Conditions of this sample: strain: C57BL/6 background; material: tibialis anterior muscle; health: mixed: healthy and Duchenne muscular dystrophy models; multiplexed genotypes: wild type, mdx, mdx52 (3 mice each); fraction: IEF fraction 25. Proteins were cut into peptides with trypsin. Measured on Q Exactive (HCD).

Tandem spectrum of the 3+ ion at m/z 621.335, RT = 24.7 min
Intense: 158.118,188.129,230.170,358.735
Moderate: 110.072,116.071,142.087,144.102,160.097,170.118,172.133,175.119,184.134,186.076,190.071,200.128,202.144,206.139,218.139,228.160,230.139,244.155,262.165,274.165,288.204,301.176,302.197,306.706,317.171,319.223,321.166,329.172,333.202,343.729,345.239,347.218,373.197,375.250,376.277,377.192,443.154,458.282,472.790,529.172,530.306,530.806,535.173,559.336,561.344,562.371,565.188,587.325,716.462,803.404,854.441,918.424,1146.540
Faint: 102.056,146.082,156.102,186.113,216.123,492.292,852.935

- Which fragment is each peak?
  175.119 y1, 716.462 y4, 358.735 y4^2+, 472.790 y6^2+, 530.306 y7^2+, 458.282 b1, 587.325 b2, 803.404 b4, 918.424 b5, 1146.540 b7, 306.706 y3-NH3^2+, 102.056 imm. E, 230.170 tag ion, 530.806 y7^2+ isotope

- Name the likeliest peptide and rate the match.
  [TMT6plex]-K[Succinyl]ETDDIDSPK[TMT6plex]R (prob. 0.90)

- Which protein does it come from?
  LIM and calponin homology domains-containing protein 1 (Limch1, Q3UH68), residues 162 to 172.

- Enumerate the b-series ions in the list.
  b1, b2, b4, b5 and b7.